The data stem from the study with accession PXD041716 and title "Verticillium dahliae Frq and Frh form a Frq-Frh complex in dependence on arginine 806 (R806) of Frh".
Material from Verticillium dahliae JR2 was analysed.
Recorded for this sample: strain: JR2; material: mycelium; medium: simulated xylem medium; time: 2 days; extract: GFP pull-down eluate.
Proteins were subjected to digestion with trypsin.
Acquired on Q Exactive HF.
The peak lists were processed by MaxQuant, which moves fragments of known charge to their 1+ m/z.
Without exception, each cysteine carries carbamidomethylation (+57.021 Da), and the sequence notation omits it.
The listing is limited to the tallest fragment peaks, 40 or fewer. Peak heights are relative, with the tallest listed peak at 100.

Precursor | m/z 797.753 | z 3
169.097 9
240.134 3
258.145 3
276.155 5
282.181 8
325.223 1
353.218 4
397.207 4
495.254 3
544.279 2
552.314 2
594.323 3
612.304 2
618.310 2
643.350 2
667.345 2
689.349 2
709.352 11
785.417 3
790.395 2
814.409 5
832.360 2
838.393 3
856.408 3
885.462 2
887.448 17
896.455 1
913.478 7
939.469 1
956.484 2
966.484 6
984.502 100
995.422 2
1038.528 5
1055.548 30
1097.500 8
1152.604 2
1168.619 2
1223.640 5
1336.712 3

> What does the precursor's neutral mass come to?
2390.237 Da; that is (m/z − 1.00728) times 3.

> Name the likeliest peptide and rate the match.
VGNPALDFVAAPALAPPTAQVDEK
How sure: 99%

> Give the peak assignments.
  169.10 PA internal
  240.13 AAP internal
  258.15 y2-18
  276.16 y2
  282.18 PAL internal
  353.22 APAL internal
  397.21 PALD internal
  495.25 PPTAQ internal
  544.28 PALDF internal
  552.31 b6
  594.32 PPTAQV internal
  618.31 y5
  667.35 b7
  689.35 y6
  790.40 y7
  814.41 b8
  887.45 y8
  896.46 b9-17
  913.48 b9
  966.48 y9-18
  1038.53 b11-17
  1055.55 b11
  1152.60 b12
  1168.62 y11
  1223.64 b13
  1336.71 b14

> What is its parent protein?
GTP-binding nuclear protein (VDGE_03006, A0A444RQ97), residues 422 to 445 (not unique: other genes encoding it, 1).

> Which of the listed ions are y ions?
y2, y5, y6, y7, y8 and y11.

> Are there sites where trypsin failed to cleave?
Count: 0.